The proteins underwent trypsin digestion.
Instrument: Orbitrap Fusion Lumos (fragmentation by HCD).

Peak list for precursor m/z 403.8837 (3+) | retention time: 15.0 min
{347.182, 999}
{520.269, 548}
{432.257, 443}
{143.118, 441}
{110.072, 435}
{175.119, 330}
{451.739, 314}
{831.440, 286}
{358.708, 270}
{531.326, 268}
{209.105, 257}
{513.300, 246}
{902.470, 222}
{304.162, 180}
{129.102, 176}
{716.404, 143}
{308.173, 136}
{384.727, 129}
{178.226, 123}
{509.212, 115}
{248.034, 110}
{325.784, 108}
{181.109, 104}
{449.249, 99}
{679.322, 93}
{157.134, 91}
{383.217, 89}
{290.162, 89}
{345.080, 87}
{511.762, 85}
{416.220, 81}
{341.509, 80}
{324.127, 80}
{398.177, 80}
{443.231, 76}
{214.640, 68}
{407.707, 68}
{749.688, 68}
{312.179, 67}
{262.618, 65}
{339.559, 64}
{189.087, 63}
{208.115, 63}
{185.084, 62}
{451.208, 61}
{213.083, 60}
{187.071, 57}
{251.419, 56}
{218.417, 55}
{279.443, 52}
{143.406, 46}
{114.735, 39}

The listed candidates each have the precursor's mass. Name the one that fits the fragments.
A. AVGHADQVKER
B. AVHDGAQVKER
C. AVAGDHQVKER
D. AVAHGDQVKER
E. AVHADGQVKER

Candidate E. Matched b and y ions: 6 for A, 9 for B, 6 for C, 8 for D and 13 for E.

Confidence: 99%
Fragment assignments:
110.072,imm H
143.118,a2+
175.119,y1+
181.109,int HA-CO
187.071,int AD
209.105,int HA
290.162,b3-H2O+
304.162,y2+
308.173,b3+
347.182,y9+++
358.708,y6++
407.707,y7-NH3++
416.220,y7++
432.257,y3+
443.231,y8-NH3++
451.739,y8++
520.269,y9++
531.326,y4+
679.322,b7+
716.404,y6+
831.440,y7+
902.470,y8+